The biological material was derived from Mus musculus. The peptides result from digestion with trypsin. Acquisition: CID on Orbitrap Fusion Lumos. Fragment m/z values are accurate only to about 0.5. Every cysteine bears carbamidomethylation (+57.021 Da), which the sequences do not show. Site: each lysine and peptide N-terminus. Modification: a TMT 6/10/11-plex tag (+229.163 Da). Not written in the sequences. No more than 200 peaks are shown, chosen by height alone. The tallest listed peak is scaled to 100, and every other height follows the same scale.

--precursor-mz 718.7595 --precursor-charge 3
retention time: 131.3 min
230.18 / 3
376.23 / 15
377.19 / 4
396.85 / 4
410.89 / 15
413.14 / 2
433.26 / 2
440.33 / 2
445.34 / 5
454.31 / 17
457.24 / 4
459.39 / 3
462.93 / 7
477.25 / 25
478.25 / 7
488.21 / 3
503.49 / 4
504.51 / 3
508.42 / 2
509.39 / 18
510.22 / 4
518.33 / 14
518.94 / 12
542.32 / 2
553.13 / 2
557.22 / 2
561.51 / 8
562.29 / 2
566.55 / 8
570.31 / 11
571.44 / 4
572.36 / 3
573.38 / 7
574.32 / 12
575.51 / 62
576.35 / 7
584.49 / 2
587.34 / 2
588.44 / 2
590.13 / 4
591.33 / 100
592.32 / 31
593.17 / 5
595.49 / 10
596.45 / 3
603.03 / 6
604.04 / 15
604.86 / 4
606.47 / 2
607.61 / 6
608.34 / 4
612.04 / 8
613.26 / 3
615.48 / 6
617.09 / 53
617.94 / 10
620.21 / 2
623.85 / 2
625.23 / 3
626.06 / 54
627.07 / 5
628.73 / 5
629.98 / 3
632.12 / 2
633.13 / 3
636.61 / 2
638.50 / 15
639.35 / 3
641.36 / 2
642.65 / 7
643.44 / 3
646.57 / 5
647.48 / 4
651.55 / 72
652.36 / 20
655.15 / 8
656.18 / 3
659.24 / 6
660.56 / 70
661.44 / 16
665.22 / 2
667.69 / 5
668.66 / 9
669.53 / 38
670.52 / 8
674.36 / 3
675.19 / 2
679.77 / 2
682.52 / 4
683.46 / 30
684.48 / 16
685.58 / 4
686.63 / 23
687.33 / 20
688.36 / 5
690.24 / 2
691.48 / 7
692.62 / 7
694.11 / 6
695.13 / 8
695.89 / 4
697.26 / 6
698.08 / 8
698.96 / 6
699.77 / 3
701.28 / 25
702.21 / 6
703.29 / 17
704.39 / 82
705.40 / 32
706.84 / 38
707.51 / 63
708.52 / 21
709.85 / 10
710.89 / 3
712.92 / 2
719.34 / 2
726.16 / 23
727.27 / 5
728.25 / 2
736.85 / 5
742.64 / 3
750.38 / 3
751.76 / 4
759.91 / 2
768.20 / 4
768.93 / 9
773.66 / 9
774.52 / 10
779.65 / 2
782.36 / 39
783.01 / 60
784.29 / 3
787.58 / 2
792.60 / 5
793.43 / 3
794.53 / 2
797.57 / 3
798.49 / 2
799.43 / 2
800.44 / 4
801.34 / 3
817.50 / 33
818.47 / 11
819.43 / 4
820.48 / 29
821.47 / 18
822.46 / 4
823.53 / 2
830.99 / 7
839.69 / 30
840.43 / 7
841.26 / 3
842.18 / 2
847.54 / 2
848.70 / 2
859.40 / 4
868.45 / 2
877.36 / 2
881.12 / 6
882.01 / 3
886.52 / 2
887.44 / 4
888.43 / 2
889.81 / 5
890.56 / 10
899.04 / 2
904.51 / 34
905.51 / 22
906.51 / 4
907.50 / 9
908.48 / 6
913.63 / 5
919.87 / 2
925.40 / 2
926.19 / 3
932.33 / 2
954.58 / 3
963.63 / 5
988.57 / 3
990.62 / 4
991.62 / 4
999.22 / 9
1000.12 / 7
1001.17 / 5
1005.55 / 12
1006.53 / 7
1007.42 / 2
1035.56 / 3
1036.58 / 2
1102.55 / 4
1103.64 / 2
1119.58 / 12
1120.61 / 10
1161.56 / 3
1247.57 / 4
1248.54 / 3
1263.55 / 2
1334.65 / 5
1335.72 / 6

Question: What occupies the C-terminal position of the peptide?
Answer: Lysine, K.

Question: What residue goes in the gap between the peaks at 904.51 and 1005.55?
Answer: A difference of 101.04 is observed; it matches threonine (T), residue mass 101.05.

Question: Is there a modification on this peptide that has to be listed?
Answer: No reportable modification.

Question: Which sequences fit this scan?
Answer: VQLLHSQNTSLINTK
How sure: confident

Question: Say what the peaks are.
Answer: y1+ = 376.23 | y1+ isotope = 377.19 | b5++ = 410.89 | b6++ = 454.31 | b2+ = 457.24 | y2+ = 477.25 | y2+ isotope = 478.25 | b7-H2O++ = 509.39 | b7++ = 518.33 | a3+ = 542.32 | b3+ = 570.31 | b3+ isotope = 571.44 | y3-NH3+ = 574.32 | b8++ = 575.51 | y3+ = 591.33 | y3+ isotope = 592.32 | b9++ = 626.06 | b10-H2O++ = 660.56 | b10++ = 669.53 | b4+ = 683.46 | b4+ isotope = 684.48 | y4-NH3+ = 687.33 | y4-NH3+ isotope = 688.36 | y4+ = 704.39 | y4+ isotope = 705.40 | b11++ = 726.16 | b12++ = 782.36 | y5+ = 817.50 | y5+ isotope = 818.47 | b5+ = 820.48 | b5+ isotope = 821.47 | b13++ = 839.69 | y6-H2O+ = 886.52 | y6+ = 904.51 | y6+ isotope = 905.51 | b6+ = 907.50 | b6+ isotope = 908.48 | y7+ = 1005.55 | y7+ isotope = 1006.53 | b7+ = 1035.56 | b7+ isotope = 1036.58 | y8+ = 1119.58 | y8+ isotope = 1120.61 | y10+ = 1334.65

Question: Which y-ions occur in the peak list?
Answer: y1, y2, y3, y4, y5, y6, y7, y8 and y10.

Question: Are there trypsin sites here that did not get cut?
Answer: There are none.